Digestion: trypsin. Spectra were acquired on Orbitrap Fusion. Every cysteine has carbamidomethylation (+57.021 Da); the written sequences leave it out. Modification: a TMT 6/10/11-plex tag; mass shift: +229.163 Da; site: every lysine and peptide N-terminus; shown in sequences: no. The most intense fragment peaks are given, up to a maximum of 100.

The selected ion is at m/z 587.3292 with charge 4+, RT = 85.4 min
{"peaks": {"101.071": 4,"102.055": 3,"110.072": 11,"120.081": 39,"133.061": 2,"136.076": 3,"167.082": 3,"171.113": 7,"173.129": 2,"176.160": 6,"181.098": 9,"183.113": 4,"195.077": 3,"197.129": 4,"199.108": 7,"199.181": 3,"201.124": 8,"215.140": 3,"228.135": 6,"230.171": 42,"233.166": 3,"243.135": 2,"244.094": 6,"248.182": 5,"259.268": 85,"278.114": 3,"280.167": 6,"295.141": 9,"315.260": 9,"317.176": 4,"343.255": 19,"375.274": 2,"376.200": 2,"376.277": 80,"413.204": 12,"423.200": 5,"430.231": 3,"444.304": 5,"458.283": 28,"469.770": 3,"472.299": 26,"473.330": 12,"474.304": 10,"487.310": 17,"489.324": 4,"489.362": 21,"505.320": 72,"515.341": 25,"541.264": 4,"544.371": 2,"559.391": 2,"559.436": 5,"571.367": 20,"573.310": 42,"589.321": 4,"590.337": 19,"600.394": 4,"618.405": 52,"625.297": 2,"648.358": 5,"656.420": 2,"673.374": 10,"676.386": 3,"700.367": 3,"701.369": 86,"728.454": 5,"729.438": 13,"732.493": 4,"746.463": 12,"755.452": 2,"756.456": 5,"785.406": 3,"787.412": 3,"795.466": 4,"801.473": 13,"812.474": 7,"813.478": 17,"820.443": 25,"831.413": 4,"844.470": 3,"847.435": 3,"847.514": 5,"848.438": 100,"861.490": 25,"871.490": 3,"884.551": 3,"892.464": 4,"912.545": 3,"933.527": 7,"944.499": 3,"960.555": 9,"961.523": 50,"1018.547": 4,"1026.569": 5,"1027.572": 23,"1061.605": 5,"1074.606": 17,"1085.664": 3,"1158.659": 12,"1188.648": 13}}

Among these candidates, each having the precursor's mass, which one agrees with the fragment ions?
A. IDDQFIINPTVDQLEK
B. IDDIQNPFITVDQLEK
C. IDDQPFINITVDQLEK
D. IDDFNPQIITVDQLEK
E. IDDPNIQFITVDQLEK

Final answer: A, IDDQFIINPTVDQLEK. b and y ions matched in the spectrum: 16 for A, 10 for B, 11 for C, 10 for D and 10 for E.

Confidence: very high, 99%
Peak annotations: b(5) at 848.438 | b(4) at 701.369 | y(1) at 376.277 | y(2) at 505.320 | y(3) at 618.405 | b(6) at 961.523 | b(3) at 573.310 | tag ion at 230.171 | immonium F at 120.081 | b(2) at 458.283 | a(5) at 820.443 | y(5) at 861.490 | b(1) at 343.255 | b(7) at 1074.606 | y(2)-H2O at 487.310 | y(4)-NH3 at 729.438 | b(8) at 1188.648 | y(8) at 1158.659 | y(4) at 746.463 | int(PTVD) at 413.204 | a(4) at 673.374 | int(PT-H2O) at 181.098 | a(1) at 315.260 | y(6) at 960.555 | int(TV) at 201.124 | int(PT) at 199.108 | a(6) at 933.527 | int(PT-CO) at 171.113 | int(DQ) at 244.094 | int(IN) at 228.135 | y(4)-H2O at 728.454 | y(7) at 1061.605 | int(PTVDQ) at 541.264 | y(3)-H2O at 600.394 | b(5)-NH3 at 831.413 | int(TV-H2O) at 183.113 | immonium Q at 101.071 | int(LE-CO) at 215.140 | immonium E at 102.055 | y(5)-NH3 at 844.470 | b(6)-NH3 at 944.499 | int(LE) at 243.135 | int(TV-CO) at 173.129